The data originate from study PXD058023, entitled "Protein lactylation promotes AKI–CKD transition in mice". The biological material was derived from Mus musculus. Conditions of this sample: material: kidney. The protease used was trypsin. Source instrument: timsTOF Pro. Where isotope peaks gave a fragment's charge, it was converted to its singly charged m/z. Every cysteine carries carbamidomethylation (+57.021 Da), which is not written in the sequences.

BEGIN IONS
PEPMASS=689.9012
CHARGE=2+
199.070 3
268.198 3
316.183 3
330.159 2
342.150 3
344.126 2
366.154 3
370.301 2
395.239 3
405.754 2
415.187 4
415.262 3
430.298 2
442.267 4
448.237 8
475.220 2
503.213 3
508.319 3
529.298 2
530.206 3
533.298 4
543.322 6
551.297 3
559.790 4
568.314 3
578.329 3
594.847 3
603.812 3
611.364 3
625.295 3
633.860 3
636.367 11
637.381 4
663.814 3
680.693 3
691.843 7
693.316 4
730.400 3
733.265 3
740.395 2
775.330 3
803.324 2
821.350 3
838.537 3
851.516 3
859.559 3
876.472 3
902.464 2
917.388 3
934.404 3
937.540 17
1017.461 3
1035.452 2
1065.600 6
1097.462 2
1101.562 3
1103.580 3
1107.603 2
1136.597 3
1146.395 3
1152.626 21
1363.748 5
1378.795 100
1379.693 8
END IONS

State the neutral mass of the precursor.
By the relation M = (m/z − 1.00728) × 2, M is 1377.788 Da.

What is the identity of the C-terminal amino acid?
K = lysine.

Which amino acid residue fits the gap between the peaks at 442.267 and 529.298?
They sit 87.031 apart, and that matches serine (S) (residue mass 87.032).

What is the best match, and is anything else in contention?
ILSQSK[hydroxyisobutyryl]GAITFK 85%; or ILSQSKGAITFK[hydroxyisobutyryl] 5%

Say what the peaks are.
508.319 y4 | 636.367 y6 | 937.540 y8 | 1065.600 y9 | 533.298 y9(2+) | 1152.626 y10 | 442.267 b4 | 529.298 b5 | 543.322 b10(2+) | 568.314 y10-NH3(2+) | 1378.795 precursor

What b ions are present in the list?
b4, b5 and b10.

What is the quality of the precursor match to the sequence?
Using the theoretical m/z of 689.9007, one obtains an error of +0.8 ppm.

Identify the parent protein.
MAGUK p55 subfamily member 7 (Mpp7, Q8BVD5), residues 204 to 215.